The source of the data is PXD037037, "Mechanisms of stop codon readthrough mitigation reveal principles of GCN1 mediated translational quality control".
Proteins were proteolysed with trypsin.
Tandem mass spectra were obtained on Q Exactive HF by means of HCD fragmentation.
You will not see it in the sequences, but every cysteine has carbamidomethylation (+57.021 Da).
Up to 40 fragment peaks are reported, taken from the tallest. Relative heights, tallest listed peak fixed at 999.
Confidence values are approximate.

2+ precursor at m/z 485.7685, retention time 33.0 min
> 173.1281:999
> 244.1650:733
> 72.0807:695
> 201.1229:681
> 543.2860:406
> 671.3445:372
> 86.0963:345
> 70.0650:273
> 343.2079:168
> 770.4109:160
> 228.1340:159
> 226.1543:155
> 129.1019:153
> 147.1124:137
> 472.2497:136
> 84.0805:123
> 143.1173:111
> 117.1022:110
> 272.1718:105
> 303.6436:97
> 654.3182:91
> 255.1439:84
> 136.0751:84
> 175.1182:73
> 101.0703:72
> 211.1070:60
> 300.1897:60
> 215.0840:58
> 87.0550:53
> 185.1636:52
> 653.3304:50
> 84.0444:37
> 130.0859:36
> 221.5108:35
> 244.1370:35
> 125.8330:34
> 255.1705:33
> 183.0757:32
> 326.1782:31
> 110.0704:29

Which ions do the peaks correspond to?
y1 +R (175.12), y2 +P (272.17), y3 +A (343.21), y4 +E (472.25), y5 +A (543.29), y6 +Q (671.34), y7 +V (770.41), b2 +SL (201.12), b3 +V (300.19), y2-NH3 (255.14), y3-NH3 (326.18), y6-H2O (653.33), y6-NH3 (654.32), a2 (173.13), VQ internal (228.13), immonium P (70.07), immonium V (72.08), immonium E-H2O (84.04), immonium L/I (86.10), immonium Q (101.07)

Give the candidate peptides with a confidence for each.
{"SLVQAEAPR": "confident"}

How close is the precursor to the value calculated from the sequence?
With a calculated m/z of 485.7694, the error comes to -2.0 ppm.